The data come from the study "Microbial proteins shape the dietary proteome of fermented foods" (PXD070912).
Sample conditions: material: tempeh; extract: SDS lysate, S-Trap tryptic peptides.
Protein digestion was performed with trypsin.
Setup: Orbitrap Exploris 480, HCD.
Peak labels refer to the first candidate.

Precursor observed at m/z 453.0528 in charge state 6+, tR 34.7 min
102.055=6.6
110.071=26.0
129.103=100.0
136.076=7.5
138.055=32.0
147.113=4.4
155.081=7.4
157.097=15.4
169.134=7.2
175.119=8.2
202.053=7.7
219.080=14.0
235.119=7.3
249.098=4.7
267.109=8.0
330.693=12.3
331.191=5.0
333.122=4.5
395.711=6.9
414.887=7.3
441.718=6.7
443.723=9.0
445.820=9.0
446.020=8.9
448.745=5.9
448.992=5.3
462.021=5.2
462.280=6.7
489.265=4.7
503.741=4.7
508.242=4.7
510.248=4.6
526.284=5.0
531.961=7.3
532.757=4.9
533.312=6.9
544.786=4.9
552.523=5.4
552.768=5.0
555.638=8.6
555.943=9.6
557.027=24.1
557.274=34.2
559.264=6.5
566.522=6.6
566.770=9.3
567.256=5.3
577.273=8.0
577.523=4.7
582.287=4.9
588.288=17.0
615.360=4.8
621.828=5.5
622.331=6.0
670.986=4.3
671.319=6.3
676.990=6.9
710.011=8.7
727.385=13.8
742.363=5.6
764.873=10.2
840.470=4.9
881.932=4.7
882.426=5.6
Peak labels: a2 = 129.10, Imm-H = 110.07, y17³⁺ = 588.29, b2 = 157.10, internal AM(ox) = 219.08, y7 = 727.39, y15²⁺ = 764.87, y20³⁺ = 710.01, y1 = 175.12, internal EH = 267.11, y11³⁺ = 414.89, internal HP = 235.12, y19³⁺ = 676.99, Imm-E = 102.06, y11²⁺ 13C = 622.33, y17²⁺ 13C = 882.43, y21³⁺ = 742.36, y11²⁺ = 621.83, y10-NH3²⁺ = 544.79, y8 = 840.47, y17²⁺ = 881.93, internal EH-H2O = 249.10, y9²⁺ = 489.27, y15³⁺ = 510.25, internal AM(ox)N = 333.12
Top candidate: GVAM(ox)NPVEHPHGGGN(deam)HQHIGHASTVR, 75%; or GVAMNP(ox)VEHPHGGGN(deam)HQHIGHASTVR, 5%
Observed mass: 2712.273 Da